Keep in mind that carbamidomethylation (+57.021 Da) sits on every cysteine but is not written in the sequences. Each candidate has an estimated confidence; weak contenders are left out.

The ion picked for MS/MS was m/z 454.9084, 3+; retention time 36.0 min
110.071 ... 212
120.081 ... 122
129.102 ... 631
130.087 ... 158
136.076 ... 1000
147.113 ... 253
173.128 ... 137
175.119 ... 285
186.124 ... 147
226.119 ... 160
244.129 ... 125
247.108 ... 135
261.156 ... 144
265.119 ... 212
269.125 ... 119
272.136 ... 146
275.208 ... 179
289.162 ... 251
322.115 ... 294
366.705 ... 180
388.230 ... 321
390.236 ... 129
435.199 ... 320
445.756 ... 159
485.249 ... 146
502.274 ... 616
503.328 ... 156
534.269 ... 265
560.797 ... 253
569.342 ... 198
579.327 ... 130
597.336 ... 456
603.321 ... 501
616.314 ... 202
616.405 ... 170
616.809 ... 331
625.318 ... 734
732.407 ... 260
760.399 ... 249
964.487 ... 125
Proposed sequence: IERPTYTNVNR (almost certain)
Cleavages seen: 9 of 10 | Observed mass: 1361.703 Da
Peak assignments:
110.071 ... 212 n/a
120.081 ... 122 n/a
129.102 ... 631 n/a
130.087 ... 158 n/a
136.076 ... 1000 imm(Y)
147.113 ... 253 n/a
173.128 ... 137 n/a
175.119 ... 285 y1
186.124 ... 147 n/a
226.119 ... 160 n/a
244.129 ... 125 n/a
247.108 ... 135 int(TY-H2O)
261.156 ... 144 n/a
265.119 ... 212 int(TY)
269.125 ... 119 n/a
272.136 ... 146 y2-NH3
275.208 ... 179 n/a
289.162 ... 251 y2
322.115 ... 294 n/a
366.705 ... 180 n/a
388.230 ... 321 y3
390.236 ... 129 n/a
435.199 ... 320 n/a
445.756 ... 159 n/a
485.249 ... 146 y4-NH3
502.274 ... 616 y4
503.328 ... 156 n/a
534.269 ... 265 n/a
560.797 ... 253 y9(2+)
569.342 ... 198 a5
579.327 ... 130 b5-H2O
597.336 ... 456 b5
603.321 ... 501 y5
616.314 ... 202 y10-H2O(2+)
616.405 ... 170 n/a
616.809 ... 331 y10-NH3(2+)
625.318 ... 734 y10(2+)
732.407 ... 260 a6
760.399 ... 249 b6
964.487 ... 125 y8

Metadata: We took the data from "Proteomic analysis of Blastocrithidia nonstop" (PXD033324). Experimental condition: organism: Blastocrithidia nonstop; strain: p57; material: cells; extract: tryptic peptides (FASP). Digestion: trypsin. Mass spectrometer LTQ Orbitrap Elite, fragmentation HCD.